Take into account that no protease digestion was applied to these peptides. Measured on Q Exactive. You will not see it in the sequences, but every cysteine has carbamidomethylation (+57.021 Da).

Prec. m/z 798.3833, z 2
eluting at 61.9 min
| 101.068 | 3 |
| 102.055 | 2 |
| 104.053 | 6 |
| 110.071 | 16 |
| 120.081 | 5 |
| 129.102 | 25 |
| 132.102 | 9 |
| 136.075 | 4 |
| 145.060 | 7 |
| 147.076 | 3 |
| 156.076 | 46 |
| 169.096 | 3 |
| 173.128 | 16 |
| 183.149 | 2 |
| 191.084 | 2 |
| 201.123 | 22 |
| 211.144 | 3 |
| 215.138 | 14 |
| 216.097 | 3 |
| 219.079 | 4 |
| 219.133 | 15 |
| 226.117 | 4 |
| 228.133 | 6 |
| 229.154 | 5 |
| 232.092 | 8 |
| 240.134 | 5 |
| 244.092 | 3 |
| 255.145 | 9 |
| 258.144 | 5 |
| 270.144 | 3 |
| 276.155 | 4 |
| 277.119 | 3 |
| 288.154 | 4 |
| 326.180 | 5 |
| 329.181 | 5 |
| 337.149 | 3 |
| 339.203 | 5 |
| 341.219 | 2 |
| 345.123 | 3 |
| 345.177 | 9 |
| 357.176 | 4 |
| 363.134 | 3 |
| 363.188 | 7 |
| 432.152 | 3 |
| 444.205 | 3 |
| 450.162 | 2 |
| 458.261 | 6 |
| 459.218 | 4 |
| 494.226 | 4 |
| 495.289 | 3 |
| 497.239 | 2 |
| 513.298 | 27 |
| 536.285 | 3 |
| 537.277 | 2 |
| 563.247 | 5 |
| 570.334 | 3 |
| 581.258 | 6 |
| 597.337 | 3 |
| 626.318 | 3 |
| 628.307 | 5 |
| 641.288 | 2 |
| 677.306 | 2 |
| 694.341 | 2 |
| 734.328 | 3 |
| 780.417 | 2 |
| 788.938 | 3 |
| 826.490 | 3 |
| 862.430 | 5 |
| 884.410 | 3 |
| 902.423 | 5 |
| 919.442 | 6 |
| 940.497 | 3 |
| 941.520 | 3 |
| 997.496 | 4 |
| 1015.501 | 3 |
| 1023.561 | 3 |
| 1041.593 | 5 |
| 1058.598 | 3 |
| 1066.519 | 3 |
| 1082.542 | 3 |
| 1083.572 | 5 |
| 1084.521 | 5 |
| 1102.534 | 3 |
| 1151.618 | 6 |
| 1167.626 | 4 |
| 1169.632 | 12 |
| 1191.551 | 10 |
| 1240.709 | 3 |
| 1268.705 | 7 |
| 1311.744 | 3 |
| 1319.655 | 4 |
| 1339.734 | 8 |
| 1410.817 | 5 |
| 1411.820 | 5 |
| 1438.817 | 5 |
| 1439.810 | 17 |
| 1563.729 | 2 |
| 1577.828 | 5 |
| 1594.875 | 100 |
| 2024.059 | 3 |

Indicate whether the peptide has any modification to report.
No modification to report.

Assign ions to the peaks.
132.10: y1 | 219.13: y2 | 276.16: y3 | 363.19: y4 | 494.23: y5 | 581.26: y6 | 694.34: y7 | 862.43: y9 | 201.12: b2 | 288.15: b3 | 677.31: b7 | 734.33: b8 | 902.42: b10 | 1015.50: b11 | 1102.53: b12 | 258.14: y3-H2O | 345.18: y4-H2O | 563.25: y6-H2O | 270.14: b3-H2O | 357.18: b4-H2O | 444.21: b5-H2O | 884.41: b10-H2O | 997.50: b11-H2O | 1084.52: b12-H2O | 173.13: a2 | 226.12: int(GPA) | 232.09: int(SGS) | 339.20: int(GPAL) | 363.13: int(SMSG) | 104.05: M immonium

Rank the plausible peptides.
SLSSSSQGPALSMSGSL
Est. probability: 99%
Alternative assignments: -

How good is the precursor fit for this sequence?
Since the calculated m/z is 798.3827, the error works out to +0.7 ppm.

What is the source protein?
Keratin, type I cytoskeletal 20 (Krt20, Q9D312), residues 11 to 27.

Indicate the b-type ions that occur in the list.
b2, b3, b7, b8, b10, b11 and b12.

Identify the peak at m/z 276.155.
It is y3 at m/z 276.155: the last 3 residues (GSL), charge 1+.